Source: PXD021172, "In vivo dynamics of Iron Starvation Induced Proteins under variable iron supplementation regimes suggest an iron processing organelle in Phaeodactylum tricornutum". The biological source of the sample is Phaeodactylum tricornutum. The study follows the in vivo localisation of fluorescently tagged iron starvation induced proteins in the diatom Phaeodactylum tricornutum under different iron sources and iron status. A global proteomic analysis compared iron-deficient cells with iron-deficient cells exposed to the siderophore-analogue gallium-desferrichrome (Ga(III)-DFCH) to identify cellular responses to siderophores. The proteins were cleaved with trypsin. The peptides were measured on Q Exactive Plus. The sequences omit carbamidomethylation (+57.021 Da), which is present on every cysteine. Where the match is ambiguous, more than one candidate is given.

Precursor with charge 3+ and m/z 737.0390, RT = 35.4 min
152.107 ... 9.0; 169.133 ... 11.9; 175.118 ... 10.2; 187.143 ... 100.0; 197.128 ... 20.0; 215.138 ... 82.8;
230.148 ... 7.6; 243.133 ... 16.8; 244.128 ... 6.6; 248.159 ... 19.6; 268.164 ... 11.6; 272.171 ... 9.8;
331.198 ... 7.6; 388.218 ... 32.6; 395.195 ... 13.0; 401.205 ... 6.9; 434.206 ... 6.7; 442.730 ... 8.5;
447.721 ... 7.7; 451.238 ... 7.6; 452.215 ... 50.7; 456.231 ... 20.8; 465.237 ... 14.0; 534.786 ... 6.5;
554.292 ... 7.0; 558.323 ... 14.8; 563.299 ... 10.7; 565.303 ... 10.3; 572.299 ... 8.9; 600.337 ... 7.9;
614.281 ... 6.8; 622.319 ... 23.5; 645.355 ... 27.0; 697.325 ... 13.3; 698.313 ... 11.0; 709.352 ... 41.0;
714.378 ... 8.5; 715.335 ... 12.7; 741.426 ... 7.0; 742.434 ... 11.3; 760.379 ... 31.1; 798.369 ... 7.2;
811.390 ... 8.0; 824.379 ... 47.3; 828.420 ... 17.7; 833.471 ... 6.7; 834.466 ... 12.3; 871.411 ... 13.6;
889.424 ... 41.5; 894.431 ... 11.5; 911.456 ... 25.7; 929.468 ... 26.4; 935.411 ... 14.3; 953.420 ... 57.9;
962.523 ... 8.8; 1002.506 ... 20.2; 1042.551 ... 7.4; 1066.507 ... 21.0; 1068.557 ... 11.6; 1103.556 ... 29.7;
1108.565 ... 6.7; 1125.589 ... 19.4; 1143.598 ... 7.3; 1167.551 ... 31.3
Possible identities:
  LTADKANNTLTIEDSGIGM(+15.99)TK: near certain
PTMs: oxidation on M19
Calculated monoisotopic mass: 2208.0944 Da
Error: +0.4 ppm
Explained intensity: 82%
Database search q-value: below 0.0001
Protein: Heat shock protein 90 (Q5DK78)
Position in protein: 45-65
Fragment ions: 187.143 (a2); 197.128 (b2-H2O); 215.138 (b2); 230.148 (y2-H2O); 243.133 (IE internal); 244.128 (DK internal); 248.159 (y2); 268.164 (b3-H2O); 331.198 (y3-CH4SO); 388.218 (y4-CH4SO); 395.195 (y3); 401.205 (b4); 434.206 (y4-H2O); 452.215 (y4); 456.231 (b9-H2O^2+); 465.237 (b9^2+); 558.323 (y6-CH4SO); 563.299 (b11-H2O^2+); 565.303 (y5); 572.299 (b11^2+); 600.337 (b6); 622.319 (y6); 645.355 (y7-CH4SO); 709.352 (y7); 714.378 (b7); 760.379 (y8-CH4SO); 811.390 (b8-NH3); 824.379 (y8); 828.420 (b8); 889.424 (y9-CH4SO); 911.456 (b9-H2O); 929.468 (b9); 935.411 (y9-H2O); 953.420 (y9); 1002.506 (y10-CH4SO); 1042.551 (b10); 1066.507 (y10); 1103.556 (y11-CH4SO); 1125.589 (b11-H2O); 1143.598 (b11); 1167.551 (y11)